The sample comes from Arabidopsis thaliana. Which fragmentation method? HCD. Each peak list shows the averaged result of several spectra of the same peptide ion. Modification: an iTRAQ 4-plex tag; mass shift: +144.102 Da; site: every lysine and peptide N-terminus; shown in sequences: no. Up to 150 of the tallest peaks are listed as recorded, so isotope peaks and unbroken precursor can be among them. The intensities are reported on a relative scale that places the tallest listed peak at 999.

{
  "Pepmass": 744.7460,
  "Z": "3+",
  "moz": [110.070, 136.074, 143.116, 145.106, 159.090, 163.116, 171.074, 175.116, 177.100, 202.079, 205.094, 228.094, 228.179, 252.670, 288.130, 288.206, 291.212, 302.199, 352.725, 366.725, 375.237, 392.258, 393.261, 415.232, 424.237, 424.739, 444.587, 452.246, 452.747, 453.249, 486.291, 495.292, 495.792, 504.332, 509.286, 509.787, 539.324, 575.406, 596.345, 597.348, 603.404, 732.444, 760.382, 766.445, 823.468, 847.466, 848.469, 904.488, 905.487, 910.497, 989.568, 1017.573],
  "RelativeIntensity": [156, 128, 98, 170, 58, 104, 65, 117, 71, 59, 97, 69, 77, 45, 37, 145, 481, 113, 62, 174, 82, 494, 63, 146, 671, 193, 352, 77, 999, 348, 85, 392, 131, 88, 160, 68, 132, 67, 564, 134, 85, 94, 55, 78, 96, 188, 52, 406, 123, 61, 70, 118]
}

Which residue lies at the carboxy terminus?
K, that is, lysine.

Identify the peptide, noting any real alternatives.
SKVEDGIFGTSGGIGFTK
ID confidence: near certain
Other contenders: none close

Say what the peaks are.
291.212 -> y1 | 392.258 -> y2 | 539.324 -> y3 | 596.345 -> y4 | 766.445 -> y6 | 823.468 -> y7 | 910.497 -> y8 | 504.332 -> b2 | 252.670 -> b2++ | 603.404 -> b3 | 302.199 -> b3++ | 732.444 -> b4 | 366.725 -> b4++ | 847.466 -> b5 | 424.237 -> b5++ | 904.488 -> b6 | 452.747 -> b6++ | 1017.573 -> b7 | 509.286 -> b7++ | 415.232 -> b5-H2O++ | 575.406 -> a3 | 989.568 -> a7 | 177.100 -> int. FG-CO | 202.079 -> int. SGG | 205.094 -> int. FG | 145.106 -> cleaved tag | 393.261 -> y2 13C | 424.739 -> b5++ 13C | 453.249 -> b6++ 13C | 509.787 -> b7++ 13C | 597.348 -> y4 13C | 848.469 -> b5 13C | 905.487 -> b6 13C

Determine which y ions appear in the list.
y1, y2, y3, y4, y6, y7 and y8.